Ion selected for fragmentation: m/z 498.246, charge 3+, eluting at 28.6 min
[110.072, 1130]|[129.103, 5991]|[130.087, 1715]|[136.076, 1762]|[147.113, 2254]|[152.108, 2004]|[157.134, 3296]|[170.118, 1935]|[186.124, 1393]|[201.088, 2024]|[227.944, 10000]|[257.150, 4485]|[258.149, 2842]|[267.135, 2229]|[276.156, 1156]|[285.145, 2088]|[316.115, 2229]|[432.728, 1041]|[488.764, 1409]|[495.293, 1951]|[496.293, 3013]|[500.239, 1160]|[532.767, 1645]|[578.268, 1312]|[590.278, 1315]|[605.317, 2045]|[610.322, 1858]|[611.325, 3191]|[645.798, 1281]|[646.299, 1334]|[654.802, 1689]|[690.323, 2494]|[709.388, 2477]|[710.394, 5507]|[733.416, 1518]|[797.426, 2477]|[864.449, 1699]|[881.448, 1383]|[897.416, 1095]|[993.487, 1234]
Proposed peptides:
1) LAEDAEMKSLEEK | 99%
Modified residues: none; Calculated mass: 1491.7127 Da; Matched intensity: 41%; Bonds covered: 10 of 12; Neutral mass: 1491.716 Da; Order taken from the database: S9-E11
Peak labels: y1-H2O = 129.103, y1-NH3 = 130.087, y1 = 147.113, a2 = 157.134, y2-H2O = 258.149, y2 = 276.156, internal AED = 316.115, y7(2+) = 432.728, b5 = 500.239, y9(2+) = 532.767, y10(2+) = 590.278, y5 = 605.317, y11-H2O(2+) = 645.798, y11-NH3(2+) = 646.299, y11(2+) = 654.802, y12(2+) = 690.323, y6 = 733.416, y7 = 864.449, y8 = 993.487

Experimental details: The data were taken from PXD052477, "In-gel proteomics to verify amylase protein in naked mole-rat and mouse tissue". Species listed for the study: Mus musculus and Heterocephalus glaber. Recorded for this sample: extract: in-gel tryptic digest. Proteolysis: trypsin. The mass spectrometer used was Orbitrap Exploris 480, with HCD as the fragmentation method.